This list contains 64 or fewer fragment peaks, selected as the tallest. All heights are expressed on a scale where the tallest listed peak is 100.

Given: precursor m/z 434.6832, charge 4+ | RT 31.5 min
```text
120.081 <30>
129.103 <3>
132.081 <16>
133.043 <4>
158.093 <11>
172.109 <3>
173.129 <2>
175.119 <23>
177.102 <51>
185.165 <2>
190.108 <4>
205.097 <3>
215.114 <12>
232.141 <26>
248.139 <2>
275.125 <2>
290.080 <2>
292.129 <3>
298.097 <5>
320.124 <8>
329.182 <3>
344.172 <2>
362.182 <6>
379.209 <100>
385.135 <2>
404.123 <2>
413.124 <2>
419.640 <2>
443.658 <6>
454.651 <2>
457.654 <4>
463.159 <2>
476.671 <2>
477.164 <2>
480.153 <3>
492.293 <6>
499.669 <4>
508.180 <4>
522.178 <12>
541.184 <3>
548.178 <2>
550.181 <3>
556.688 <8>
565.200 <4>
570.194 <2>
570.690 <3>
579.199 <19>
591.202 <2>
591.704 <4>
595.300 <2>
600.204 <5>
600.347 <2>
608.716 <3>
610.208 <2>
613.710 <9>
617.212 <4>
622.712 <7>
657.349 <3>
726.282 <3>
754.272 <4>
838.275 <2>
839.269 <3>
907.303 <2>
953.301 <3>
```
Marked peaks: y1 at 175.119; y2 at 232.141; y3 at 379.209; y3 2+ at 190.108; y4 at 492.293; b1 at 205.097; b2 at 320.124; b3 at 480.153; b4 at 617.212; b5 at 754.272; b6 2+ at 457.654; b7 2+ at 522.178; b8 2+ at 579.199; b9 2+ at 622.712; y1-NH3 at 158.093; y2-NH3 at 215.114; y3-NH3 at 362.182; b8-H2O 2+ at 570.194; b8-NH3 2+ at 570.690; b9-H2O 2+ at 613.710; a1 at 177.102; a2 at 292.129; a5 at 726.282; int(HH) at 275.125; int(C(+57.02)E) at 290.080; int(C(+57.02)H) at 298.097; int(C(+57.02)EN) at 404.123; int(DC(+57.02)H) at 413.124; int(HC(+57.02)EN) at 541.184; int(DC(+57.02)HH) at 550.181; imm. F at 120.081; imm. C(cam) at 133.043
Ranked matches:
1) (+57.02)-FDC(+57.02)HHC(+57.02)ENSLFGR	highly likely
Modifications: carbamidomethylation on the N-terminus, carbamidomethylation on C3 and carbamidomethylation on C6; Precursor error: +2.6 ppm

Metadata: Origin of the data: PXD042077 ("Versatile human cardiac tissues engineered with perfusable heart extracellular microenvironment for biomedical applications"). In terms of species, the sample is from Sus scrofa domesticus. Sample details: material: decellularized heart extracellular matrix hydrogel. Enzymatic digestion was performed using trypsin. MS instrument: Q Exactive HF | fragmentation: HCD.